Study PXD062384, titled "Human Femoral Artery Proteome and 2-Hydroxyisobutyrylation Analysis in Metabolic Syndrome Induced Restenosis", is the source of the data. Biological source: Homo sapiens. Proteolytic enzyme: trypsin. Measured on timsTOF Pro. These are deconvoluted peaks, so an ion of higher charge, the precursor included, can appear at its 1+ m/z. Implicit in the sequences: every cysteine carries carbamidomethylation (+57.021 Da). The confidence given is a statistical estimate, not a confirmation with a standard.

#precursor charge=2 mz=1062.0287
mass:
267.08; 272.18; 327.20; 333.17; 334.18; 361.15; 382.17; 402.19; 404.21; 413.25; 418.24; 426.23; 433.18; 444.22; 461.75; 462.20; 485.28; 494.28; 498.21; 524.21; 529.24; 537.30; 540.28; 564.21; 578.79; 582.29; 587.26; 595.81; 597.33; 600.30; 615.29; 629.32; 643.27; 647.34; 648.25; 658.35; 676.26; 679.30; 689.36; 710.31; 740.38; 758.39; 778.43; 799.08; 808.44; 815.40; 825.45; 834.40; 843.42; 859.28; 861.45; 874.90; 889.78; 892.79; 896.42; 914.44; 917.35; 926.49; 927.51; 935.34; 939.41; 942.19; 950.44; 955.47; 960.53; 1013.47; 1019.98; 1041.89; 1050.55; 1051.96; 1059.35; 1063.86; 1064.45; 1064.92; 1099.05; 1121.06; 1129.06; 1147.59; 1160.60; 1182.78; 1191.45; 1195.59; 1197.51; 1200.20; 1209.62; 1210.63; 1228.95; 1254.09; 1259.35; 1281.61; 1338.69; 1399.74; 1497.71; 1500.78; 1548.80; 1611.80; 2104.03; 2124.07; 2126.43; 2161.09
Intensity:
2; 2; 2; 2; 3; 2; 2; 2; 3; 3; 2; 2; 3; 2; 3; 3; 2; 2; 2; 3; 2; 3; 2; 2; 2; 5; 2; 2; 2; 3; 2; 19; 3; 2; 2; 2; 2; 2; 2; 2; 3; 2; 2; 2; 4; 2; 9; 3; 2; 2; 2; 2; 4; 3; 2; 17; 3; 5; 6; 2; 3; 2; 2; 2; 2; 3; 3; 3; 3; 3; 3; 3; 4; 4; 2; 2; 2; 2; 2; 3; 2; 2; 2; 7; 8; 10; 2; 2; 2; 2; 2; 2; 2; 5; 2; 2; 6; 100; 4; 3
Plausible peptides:
* APSVASSWQPWTPVPQAGEK	probable, 90%
Chemical formula: C97H143N25O29
Monoisotopic mass: 2122.0484 Da
Matched intensity: 19%
Bond coverage: 8 of 19
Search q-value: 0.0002
Neutral mass: 2122.043 Da
Fragment annotation: 333.17 is y3, 404.21 is y4, 426.23 is b5, 582.29 is b7-H2O, 600.30 is b7, 629.32 is y6, 825.45 is y8, 896.42 is b9-H2O, 914.44 is b9, 926.49 is y9, 1209.62 is y11, 1281.61 is b12-NH3